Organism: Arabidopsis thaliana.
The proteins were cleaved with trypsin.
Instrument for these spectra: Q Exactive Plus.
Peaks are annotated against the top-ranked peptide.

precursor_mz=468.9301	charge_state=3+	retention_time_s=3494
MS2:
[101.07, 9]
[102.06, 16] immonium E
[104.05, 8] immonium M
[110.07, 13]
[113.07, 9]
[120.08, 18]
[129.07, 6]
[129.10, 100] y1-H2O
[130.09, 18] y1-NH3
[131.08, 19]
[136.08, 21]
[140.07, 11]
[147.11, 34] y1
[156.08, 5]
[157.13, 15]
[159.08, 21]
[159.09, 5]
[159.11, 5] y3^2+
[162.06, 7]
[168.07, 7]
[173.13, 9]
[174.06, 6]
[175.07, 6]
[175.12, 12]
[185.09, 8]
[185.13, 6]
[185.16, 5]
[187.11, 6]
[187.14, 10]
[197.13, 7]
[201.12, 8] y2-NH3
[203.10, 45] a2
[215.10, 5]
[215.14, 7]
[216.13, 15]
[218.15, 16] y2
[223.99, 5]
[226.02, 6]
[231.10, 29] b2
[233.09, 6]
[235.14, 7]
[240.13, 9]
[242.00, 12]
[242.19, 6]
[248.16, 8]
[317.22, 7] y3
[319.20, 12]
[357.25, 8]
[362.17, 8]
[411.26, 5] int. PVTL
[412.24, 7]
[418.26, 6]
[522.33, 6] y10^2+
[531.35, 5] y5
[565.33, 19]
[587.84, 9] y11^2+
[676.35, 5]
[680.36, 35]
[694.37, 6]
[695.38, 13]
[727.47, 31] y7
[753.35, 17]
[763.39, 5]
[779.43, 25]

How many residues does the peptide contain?
13 residues.

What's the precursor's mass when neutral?
(m/z − 1.00728) × 3 = 1403.768 Da.

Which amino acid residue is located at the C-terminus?
K, that is, lysine.

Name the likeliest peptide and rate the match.
TEMTSKPVTLVAK
Estimated probability: 99%
Another precursor seems to contribute: GTVDFVATK (2+), giving b2 159.08, y2 248.16, y3 319.20, y4 418.26, y5 565.33, y6 680.36, y7 779.43